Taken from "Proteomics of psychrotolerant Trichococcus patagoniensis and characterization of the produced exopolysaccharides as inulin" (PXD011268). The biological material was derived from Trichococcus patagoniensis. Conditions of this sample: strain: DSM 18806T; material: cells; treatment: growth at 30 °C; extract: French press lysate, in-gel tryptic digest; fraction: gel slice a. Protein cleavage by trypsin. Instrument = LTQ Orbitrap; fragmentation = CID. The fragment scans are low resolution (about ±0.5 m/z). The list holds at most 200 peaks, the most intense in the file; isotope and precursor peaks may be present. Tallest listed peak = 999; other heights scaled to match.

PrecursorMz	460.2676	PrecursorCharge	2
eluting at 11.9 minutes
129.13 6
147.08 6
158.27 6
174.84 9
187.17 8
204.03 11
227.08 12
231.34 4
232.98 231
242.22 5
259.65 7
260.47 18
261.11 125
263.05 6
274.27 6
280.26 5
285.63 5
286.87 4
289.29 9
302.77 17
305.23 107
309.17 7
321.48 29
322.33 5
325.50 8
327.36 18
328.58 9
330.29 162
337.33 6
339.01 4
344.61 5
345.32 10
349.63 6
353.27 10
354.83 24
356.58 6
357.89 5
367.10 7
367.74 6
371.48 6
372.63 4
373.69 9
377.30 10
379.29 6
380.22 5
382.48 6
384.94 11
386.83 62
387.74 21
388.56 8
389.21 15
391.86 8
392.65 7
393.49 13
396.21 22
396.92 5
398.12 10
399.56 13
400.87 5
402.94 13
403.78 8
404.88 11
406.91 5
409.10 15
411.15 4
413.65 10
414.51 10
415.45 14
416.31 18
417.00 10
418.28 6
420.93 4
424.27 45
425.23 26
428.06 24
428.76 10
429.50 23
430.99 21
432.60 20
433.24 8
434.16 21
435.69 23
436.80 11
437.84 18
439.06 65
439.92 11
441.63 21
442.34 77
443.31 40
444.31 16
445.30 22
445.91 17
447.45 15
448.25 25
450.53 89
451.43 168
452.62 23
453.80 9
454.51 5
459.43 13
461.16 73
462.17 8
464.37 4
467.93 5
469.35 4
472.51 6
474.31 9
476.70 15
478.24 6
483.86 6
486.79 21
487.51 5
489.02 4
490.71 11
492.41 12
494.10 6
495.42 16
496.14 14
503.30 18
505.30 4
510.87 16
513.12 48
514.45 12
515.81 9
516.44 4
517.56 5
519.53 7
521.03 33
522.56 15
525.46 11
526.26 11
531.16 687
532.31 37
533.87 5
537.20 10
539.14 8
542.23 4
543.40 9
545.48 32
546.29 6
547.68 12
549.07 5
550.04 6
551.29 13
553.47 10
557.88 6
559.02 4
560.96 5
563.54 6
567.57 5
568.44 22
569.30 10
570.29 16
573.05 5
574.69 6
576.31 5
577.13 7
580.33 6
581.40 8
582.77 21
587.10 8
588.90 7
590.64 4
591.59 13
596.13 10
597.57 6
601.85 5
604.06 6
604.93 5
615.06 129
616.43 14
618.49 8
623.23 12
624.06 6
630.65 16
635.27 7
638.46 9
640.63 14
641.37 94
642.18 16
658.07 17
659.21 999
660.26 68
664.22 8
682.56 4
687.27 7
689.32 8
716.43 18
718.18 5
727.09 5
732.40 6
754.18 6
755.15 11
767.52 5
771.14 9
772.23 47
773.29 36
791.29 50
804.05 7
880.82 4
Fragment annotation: 659.21 y6+, 531.16 y5+, 232.98 a2+, 451.43 p-H2O++, 330.29 y6++, 615.06 b5+, 261.11 b2+, 305.23 y3+, 641.37 y6-H2O+, 660.26 y6+ 13C, 513.12 y5-H2O+, 772.23 y7+, 532.31 y5+ 13C, 434.16 y4+, 642.18 y6-H2O+ 13C
Assignment: FIKPETGK (prob. 0.99)
PTMs: none
Formula: C43H70N10O12
Calculated mass: 918.5175 Da
Bonds covered: 5 of 7